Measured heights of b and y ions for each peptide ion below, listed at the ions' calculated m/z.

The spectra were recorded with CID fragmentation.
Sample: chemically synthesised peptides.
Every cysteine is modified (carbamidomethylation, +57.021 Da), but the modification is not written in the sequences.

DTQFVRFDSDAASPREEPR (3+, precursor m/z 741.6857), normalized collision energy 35
(976.44,100.0) [b17^2]
(506.76,23.0) [y9^2]
(272.17,22.1) [y2]
(1211.53,16.0) [b10]
(607.79,10.7) [y11^2]
(911.92,8.3) [b16^2]
(1009.47,6.8) [b8]
(1096.51,2.1) [b9]
(720.82,1.5) [b13^2]
(894.45,1.3) [b7]
(665.31,1.2) [y12^2]
(847.40,1.1) [b15^2]
(1024.97,1.1) [b18^2]
(401.21,1.0) [y3]
(492.21,0.9) [b4]
(392.21,0.7) [y6^2]
(1214.58,0.6) [y11]
(1353.61,0.6) [b12]
(1440.64,0.6) [b13]
(1282.57,0.5) [b11]
(530.26,0.5) [y4]
(471.24,0.4) [y8^2]
(747.38,0.4) [b6]
(435.73,0.4) [y7^2]
(606.27,0.3) [b10^2]
(345.14,0.3) [b3]
(591.28,0.3) [b5]
(1012.52,0.3) [y9]
(564.28,0.3) [y10^2]
(677.31,0.3) [b12^2]
(870.44,0.3) [y7]
(941.48,0.3) [y8]
(866.42,0.2) [y15^2]
(816.89,0.2) [y14^2]
(641.79,0.2) [b11^2]
(1127.54,0.2) [y10]
(686.36,0.2) [y5]
(783.41,0.2) [y6]
(769.35,0.1) [b14^2]
(1003.99,0.1) [y17^2]
(217.08,0.1) [b2]
(1054.51,0.1) [y18^2]
(505.24,0.1) [b8^2]
(1537.69,0.1) [b14]

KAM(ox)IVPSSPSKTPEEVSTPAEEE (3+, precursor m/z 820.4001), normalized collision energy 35
(943.48,100.0) [b18^2]
(574.24,46.2) [y5]
(849.44,44.7) [b16^2]
(1092.05,27.1) [b21^2]
(892.96,21.9) [b17^2]
(762.32,20.7) [y7]
(799.91,18.4) [b15^2]
(1156.57,10.1) [b22^2]
(675.28,7.7) [y6]
(1027.53,7.1) [b20^2]
(559.33,6.8) [b5]
(861.38,5.7) [y8]
(622.34,5.5) [b12^2]
(735.39,4.1) [b14^2]
(950.94,4.0) [y18^2]
(1216.52,3.2) [y11]
(670.87,2.3) [b13^2]
(830.44,2.2) [b8]
(1166.05,2.1) [y22^2]
(1243.67,2.0) [b12]
(990.43,2.0) [y9]
(406.15,1.5) [y3]
(571.82,1.4) [b11^2]
(656.38,1.3) [b6]
(1014.53,1.2) [b10]
(1317.57,1.2) [y12]
(1130.53,1.0) [y21^2]
(723.34,1.0) [y13^2]
(927.50,0.9) [b9]
(477.18,0.9) [y4]
(1000.47,0.7) [y19^2]
(1142.62,0.6) [b11]
(277.10,0.6) [y2]
(460.26,0.6) [b4]
(743.41,0.5) [b7]
(372.21,0.3) [b7^2]
(464.25,0.3) [b9^2]
(1532.70,0.2) [y14]
(347.17,0.1) [b3]
(902.41,0.1) [y17^2]

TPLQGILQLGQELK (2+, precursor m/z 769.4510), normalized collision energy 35
(1098.65,100.0) [y10]
(928.55,85.8) [y8]
(574.32,55.4) [y5]
(687.40,47.8) [y6]
(670.40,34.3) [y12^2]
(815.46,34.1) [y7]
(964.58,29.4) [b9]
(718.93,26.7) [y13^2]
(723.44,24.8) [b7]
(610.36,23.0) [b6]
(851.50,22.2) [b8]
(1226.71,21.1) [y11]
(440.25,20.8) [b4]
(1391.79,19.7) [b13]
(1278.71,17.7) [b12]
(1041.63,17.6) [y9]
(1149.66,12.4) [b11]
(312.19,10.7) [b3]
(1339.79,10.1) [y12]
(613.86,9.5) [y11^2]
(389.24,9.0) [y3]
(517.30,8.3) [y4]
(1021.60,7.6) [b10]
(260.20,6.6) [y2]
(497.27,6.3) [b5]
(549.83,2.1) [y10^2]
(521.32,2.1) [y9^2]
(408.23,1.4) [y7^2]
(1436.85,0.4) [y13]

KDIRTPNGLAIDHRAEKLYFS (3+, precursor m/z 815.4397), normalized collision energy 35
(575.80,100.0) [y9^2]
(1101.09,75.1) [y19^2]
(1294.71,73.4) [b12]
(786.40,42.4) [y6]
(1015.07,39.6) [b18^2]
(894.48,36.8) [b16^2]
(958.53,32.1) [b17^2]
(1096.60,26.4) [b19^2]
(725.38,22.3) [y12^2]
(716.39,19.0) [b13^2]
(794.44,17.8) [b14^2]
(590.35,17.2) [b11^2]
(1150.60,15.3) [y9]
(647.86,14.8) [b12^2]
(657.36,14.7) [y5]
(533.80,13.1) [b10^2]
(781.92,13.0) [y13^2]
(689.86,12.8) [y11^2]
(966.50,9.3) [y17^2]
(413.23,8.6) [b7^2]
(1066.60,6.6) [b10]
(633.32,6.1) [y10^2]
(498.29,5.7) [b9^2]
(1013.54,5.4) [y8]
(882.48,5.3) [b8]
(915.98,5.1) [y16^2]
(995.56,5.0) [b9]
(711.41,4.9) [b6]
(253.12,4.3) [y2]
(1265.63,4.0) [y10]
(614.36,3.8) [b5]
(513.31,3.6) [b4]
(829.96,3.6) [b15^2]
(244.13,3.5) [b2]
(857.44,3.3) [y7]
(507.27,3.1) [y8^2]
(1044.55,3.0) [y18^2]
(1179.68,2.9) [b11]
(1158.61,2.9) [y20^2]
(416.18,2.7) [y3]
(357.21,2.6) [b3]
(529.27,2.3) [y4]
(825.46,2.2) [b7]
(867.45,2.1) [y15^2]
(1170.13,2.1) [b20^2]
(1378.71,1.6) [y11]
(329.18,1.2) [y5^2]
(429.22,1.1) [y7^2]
(1431.77,1.1) [b13]
(356.21,0.9) [b6^2]
(1449.75,0.9) [y12]
(1830.95,0.2) [y16]

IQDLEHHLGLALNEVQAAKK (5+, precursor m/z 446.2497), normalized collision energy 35
(614.33,100.0) [b11^2]
(578.81,37.1) [b10^2]
(409.89,26.2) [b11^3]
(500.79,25.0) [y9^2]
(485.60,21.3) [b13^3]
(522.27,19.2) [b9^2]
(536.31,17.8) [y10^2]
(545.34,16.2) [y5]
(322.71,15.0) [y6^2]
(727.89,14.7) [b13^2]
(417.28,14.4) [y4]
(387.23,13.3) [y7^2]
(528.61,12.4) [b14^3]
(670.87,11.8) [b12^2]
(334.20,10.2) [y9^3]
(561.63,9.6) [b15^3]
(386.21,8.8) [b10^3]
(414.58,8.7) [y12^3]
(644.41,8.5) [y6]
(242.15,6.5) [b2]
(792.41,5.3) [b14^2]
(357.18,5.0) [b3]
(357.88,4.6) [y10^3]
(470.26,4.5) [b4]
(147.11,4.3) [y1]
(621.36,3.8) [y12^2]
(395.57,3.3) [y11^3]
(346.24,3.2) [y3]
(592.85,3.1) [y11^2]
(599.30,2.8) [b5]
(604.32,2.6) [b16^3]
(273.17,2.5) [y5^2]
(746.44,2.1) [y14^2]
(296.50,2.1) [y8^3]
(329.51,2.1) [b8^3]
(258.49,2.0) [y7^3]
(348.51,1.9) [b9^3]
(368.68,1.7) [b6^2]
(275.21,1.7) [y2]
(694.38,1.3) [b19^3]
(662.70,1.2) [y18^3]
(586.66,1.2) [y16^3]
(773.45,1.1) [y7]
(736.36,1.0) [b6]
(677.91,0.7) [y13^2]
(452.27,0.7) [y13^3]
(705.38,0.6) [y19^3]
(215.47,0.6) [y6^3]
(209.14,0.5) [y4^2]
(873.42,0.4) [b7]
(887.49,0.3) [y8]
(879.49,0.2) [y16^2]
(138.11,0.2) [y2^2]
(444.25,0.1) [y8^2]

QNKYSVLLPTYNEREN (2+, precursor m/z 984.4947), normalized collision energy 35
(1022.45,100.0) [y8]
(1135.54,26.1) [y9]
(946.54,23.3) [b8]
(1248.62,17.7) [y10]
(918.47,14.6) [b15^2]
(1434.72,6.8) [y12]
(833.45,6.4) [b7]
(661.29,5.1) [y5]
(720.37,4.4) [b6]
(863.44,4.2) [y14^2]
(925.40,4.1) [y7]
(1347.69,3.8) [y11]
(920.47,3.7) [y15^2]
(1597.79,3.7) [y13]
(824.35,3.6) [y6]
(799.40,3.1) [y13^2]
(418.20,2.3) [y3]
(547.25,2.1) [y4]
(621.30,1.3) [b5]
(534.27,1.3) [b4]
(1725.88,1.2) [y14]
(654.35,1.2) [b11^2]
(1307.70,1.1) [b11]
(522.30,1.1) [b9^2]
(674.35,1.0) [y11^2]
(371.20,1.0) [b3]
(568.27,0.8) [y9^2]
(1144.64,0.8) [b10]
(711.37,0.7) [b12^2]
(1550.78,0.5) [b13]
(1043.59,0.5) [b9]
(775.90,0.5) [b13^2]
(1421.74,0.3) [b12]

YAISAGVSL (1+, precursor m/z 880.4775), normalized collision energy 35
(662.35,100.0) [b7]
(749.38,60.2) [b8]
(533.29,17.6) [y6]
(646.38,15.8) [y7]
(563.28,12.5) [b6]
(446.26,10.0) [y5]
(506.26,8.7) [b5]
(375.22,4.2) [y4]
(435.22,2.5) [b4]
(348.19,0.6) [b3]

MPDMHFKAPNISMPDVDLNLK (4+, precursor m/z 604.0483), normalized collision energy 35
(457.22,100.0) [b12^3]
(457.25,100.0) [y8^2]
(750.84,64.3) [b13^2]
(913.50,33.3) [y8]
(685.32,26.1) [b12^2]
(856.88,16.2) [b15^2]
(571.59,6.9) [b15^3]
(522.77,5.0) [y9^2]
(487.32,5.0) [y4]
(701.42,4.5) [y6]
(642.96,3.7) [b17^3]
(585.27,3.6) [b10^2]
(816.45,3.2) [y7]
(641.81,3.1) [b11^2]
(761.38,2.8) [y20^3]
(566.29,1.8) [y10^2]
(479.72,1.8) [b8^2]
(756.36,1.8) [b20^3]
(351.21,1.8) [y6^2]
(428.21,1.7) [b11^3]
(374.24,1.4) [y3]
(344.13,1.3) [b3]
(533.25,1.3) [b14^3]
(1044.54,1.3) [y9]
(729.03,1.2) [y19^3]
(759.30,1.1) [b6]
(500.90,1.0) [b13^3]
(763.90,0.9) [y14^2]
(680.65,0.7) [b18^3]
(612.23,0.7) [b5]
(622.83,0.7) [y11^2]
(690.69,0.6) [y18^3]
(301.68,0.6) [y5^2]
(827.95,0.5) [y15^2]
(260.20,0.5) [y2]
(229.10,0.5) [b2]
(1077.49,0.5) [b19^2]
(528.24,0.5) [b9^2]
(679.85,0.5) [y12^2]
(799.37,0.4) [b14^2]
(444.20,0.4) [b7^2]
(887.39,0.3) [b7]
(306.62,0.3) [b5^2]
(1131.57,0.2) [y10]
(1141.57,0.2) [y20^2]
(244.17,0.2) [y4^2]
(958.43,0.2) [b8]
(408.73,0.1) [y7^2]
(320.15,0.1) [b8^3]
(1020.47,0.1) [b18^2]
(296.47,0.1) [b7^3]
(1134.04,0.1) [b20^2]
(1282.61,0.1) [b11]
(1035.53,0.1) [y18^2]
(1369.64,0.1) [b12]

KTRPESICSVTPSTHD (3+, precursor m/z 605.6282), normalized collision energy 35
(556.24,100.0) [y5]
(657.28,80.7) [y6]
(843.38,62.1) [y8]
(843.89,62.1) [y15^2]
(630.32,50.5) [b11^2]
(579.80,48.2) [b10^2]
(486.75,23.6) [b8^2]
(772.89,21.1) [b14^2]
(756.35,21.0) [y7]
(530.27,20.8) [b9^2]
(812.46,19.7) [b7]
(502.21,16.1) [y9^2]
(406.73,13.7) [b7^2]
(1003.41,12.5) [y9]
(329.15,8.7) [y6^2]
(271.10,7.9) [y2]
(459.18,7.7) [y4]
(793.37,7.3) [y14^2]
(278.62,7.0) [y5^2]
(612.35,6.5) [b5]
(841.42,4.7) [b15^2]
(372.15,4.6) [y3]
(715.32,3.9) [y13^2]
(722.37,3.8) [b13^2]
(386.25,3.8) [b3]
(1158.59,3.2) [b10]
(699.38,2.8) [b6]
(678.85,2.5) [b12^2]
(422.20,1.9) [y8^2]
(1059.53,1.8) [b9]
(350.19,1.7) [b6^2]
(306.68,1.5) [b5^2]
(378.68,1.4) [y7^2]
(972.49,1.1) [b8]
(1203.53,1.0) [y11]
(483.30,1.0) [b4]
(1259.64,0.8) [b11]
(242.16,0.6) [b4^2]
(230.10,0.3) [y4^2]
(230.15,0.3) [b2]
(1116.50,0.2) [y10]
(1429.63,0.2) [y13]

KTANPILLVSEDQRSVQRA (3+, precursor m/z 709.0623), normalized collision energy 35
(999.04,100.0) [y18^2]
(855.98,84.2) [y15^2]
(948.52,64.0) [y17^2]
(422.74,35.3) [y7^2]
(913.00,22.7) [y16^2]
(694.37,9.0) [y12^2]
(750.91,8.3) [y13^2]
(637.83,7.2) [y11^2]
(1281.70,6.0) [b12]
(844.47,5.4) [y7]
(807.45,3.9) [y14^2]
(950.60,3.8) [b9]
(588.29,3.3) [y10^2]
(480.25,3.1) [y8^2]
(851.53,2.0) [b8]
(544.78,2.0) [y9^2]
(738.45,1.8) [b7]
(560.32,1.7) [y5]
(940.52,1.7) [b17^2]
(415.23,1.6) [b4]
(876.49,1.2) [b16^2]
(625.37,1.0) [b6]
(641.36,1.0) [b12^2]
(301.19,0.9) [b3]
(783.44,0.9) [b14^2]
(230.15,0.9) [b2]
(1166.68,0.7) [b11]
(512.28,0.6) [b5]
(374.21,0.6) [y3]
(426.27,0.6) [b8^2]
(473.28,0.6) [y4]
(959.50,0.6) [y8]
(246.16,0.5) [y2]
(716.42,0.4) [y6]
(826.95,0.3) [b15^2]
(1018.57,0.3) [b18^2]
(1088.54,0.3) [y9]
(519.32,0.2) [b10^2]
(313.19,0.2) [b6^2]
(1175.58,0.1) [y10]
(237.15,0.1) [y4^2]
(208.12,0.1) [b4^2]

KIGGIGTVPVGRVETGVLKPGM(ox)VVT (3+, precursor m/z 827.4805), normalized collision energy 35
(1120.13,100.0) [y23^2]
(931.56,91.3) [b19^2]
(867.52,81.1) [b18^2]
(1006.56,72.6) [y20^2]
(878.00,50.1) [y17^2]
(1176.67,48.9) [y24^2]
(619.31,29.3) [y6]
(726.45,20.2) [b8]
(682.41,20.1) [b14^2]
(927.53,14.5) [y18^2]
(1008.60,14.2) [b21^2]
(810.98,14.1) [b17^2]
(978.05,12.9) [y19^2]
(1063.11,12.9) [y21^2]
(469.31,12.3) [b5]
(1117.63,11.0) [y11]
(1091.62,10.3) [y22^2]
(761.44,9.8) [b16^2]
(922.57,9.7) [b10]
(747.41,9.6) [y7]
(860.49,5.9) [y8]
(568.35,5.6) [b12^2]
(1620.94,5.6) [b17]
(617.89,5.2) [b13^2]
(465.24,5.1) [y4]
(1016.58,4.4) [y10]
(980.09,4.3) [b20^2]
(627.38,4.0) [b7]
(751.42,3.9) [y14^2]
(673.37,3.4) [y13^2]
(732.93,3.3) [b15^2]
(1131.65,3.2) [b23^2]
(526.33,2.9) [b6]
(959.56,2.5) [y9]
(1734.03,2.3) [b18]
(1135.69,1.7) [b12]
(1345.74,1.4) [y13]
(1082.12,1.3) [b22^2]
(242.19,1.3) [b2]
(356.23,1.1) [b4]
(299.21,1.0) [b3]
(374.21,1.0) [y7^2]
(1246.67,0.9) [y12]
(1754.98,0.9) [y17]
(559.32,0.9) [y11^2]
(623.84,0.8) [y12^2]
(1464.85,0.8) [b15]
(1234.76,0.8) [b13]
(1363.81,0.7) [b14]
(522.26,0.7) [y5]
(318.20,0.6) [y3]
(412.26,0.6) [b9^2]
(1558.86,0.5) [y15]
(480.28,0.3) [y9^2]
(490.30,0.3) [b11^2]
(314.19,0.2) [b7^2]
(1521.87,0.1) [b16]
(1501.84,0.1) [y14]
(1862.12,0.1) [b19]
(1657.93,0.1) [y16]
(235.16,0.1) [b5^2]

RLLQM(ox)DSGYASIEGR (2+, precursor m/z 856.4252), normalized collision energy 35
(939.45,100.0) [y9]
(773.40,49.6) [b6]
(1480.71,18.5) [b13]
(1351.67,4.5) [b12]
(1151.55,4.4) [b10]
(561.30,4.4) [y5]
(1080.51,4.0) [b9]
(1537.73,3.9) [b14]
(1555.74,3.6) [y14]
(795.40,3.4) [y7]
(676.34,3.4) [b12^2]
(1054.48,3.2) [y10]
(778.37,2.9) [y14^2]
(1238.58,2.8) [b11]
(511.34,2.8) [b4]
(632.34,2.2) [y6]
(917.45,2.1) [b8]
(658.37,2.0) [b5]
(474.27,2.0) [y4]
(361.18,1.9) [y3]
(769.37,1.8) [b14^2]
(1201.52,1.7) [y11]
(1442.66,1.6) [y13]
(665.29,1.4) [y12^2]
(601.26,1.3) [y11^2]
(740.86,1.3) [b13^2]
(270.19,1.2) [b2]
(619.80,1.0) [b11^2]
(470.23,0.9) [y9^2]
(459.23,0.8) [b8^2]
(383.28,0.7) [b3]
(860.43,0.7) [b7]
(576.28,0.6) [b10^2]
(1329.57,0.5) [y12]
(398.20,0.5) [y7^2]
(852.42,0.1) [y8]